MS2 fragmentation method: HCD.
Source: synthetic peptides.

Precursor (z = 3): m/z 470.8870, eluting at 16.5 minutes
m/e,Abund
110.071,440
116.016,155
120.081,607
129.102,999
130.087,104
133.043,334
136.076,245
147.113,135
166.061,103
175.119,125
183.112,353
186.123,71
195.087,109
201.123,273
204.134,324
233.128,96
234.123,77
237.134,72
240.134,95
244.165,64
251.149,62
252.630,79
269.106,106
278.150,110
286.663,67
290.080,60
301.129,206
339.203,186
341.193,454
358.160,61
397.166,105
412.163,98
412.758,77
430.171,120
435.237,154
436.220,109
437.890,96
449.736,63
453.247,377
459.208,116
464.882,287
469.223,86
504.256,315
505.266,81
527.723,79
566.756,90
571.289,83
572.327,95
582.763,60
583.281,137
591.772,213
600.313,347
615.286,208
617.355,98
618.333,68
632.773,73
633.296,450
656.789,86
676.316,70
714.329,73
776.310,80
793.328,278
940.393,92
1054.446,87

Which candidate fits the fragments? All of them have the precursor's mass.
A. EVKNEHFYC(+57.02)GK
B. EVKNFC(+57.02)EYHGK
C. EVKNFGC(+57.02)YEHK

EVKNFC(+57.02)EYHGK, listed as B. Series b and y, matched ions: 7 for A, 13 for B and 9 for C.

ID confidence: confident
Peak identities:
ion	m/z
immonium H	110.071
immonium F	120.081
y(1)-H2O	129.102
y(1)-NH3	130.087
immonium C(cam)	133.043
immonium Y	136.076
y(1)	147.113
y(2)-H2O	186.123
internal-HG	195.087
a(2)	201.123
y(2)	204.134
y(4) 2+	252.630
internal-C(+57.02)E	290.080
internal-YH	301.129
b(3)-H2O	339.203
y(3)	341.193
y(6) 2+	397.166
internal-EYH-H2O	412.163
internal-EYH	430.171
b(4)-H2O	453.247
parent-H2O 3+	464.882
y(4)	504.256
y(8) 2+	527.723
y(9)-H2O 2+	582.763
y(9) 2+	591.772
b(5)-H2O	600.313
y(5)-H2O	615.286
b(10) 2+	632.773
y(5)	633.296
y(6)-NH3	776.310
y(6)	793.328
y(7)	940.393
y(8)	1054.446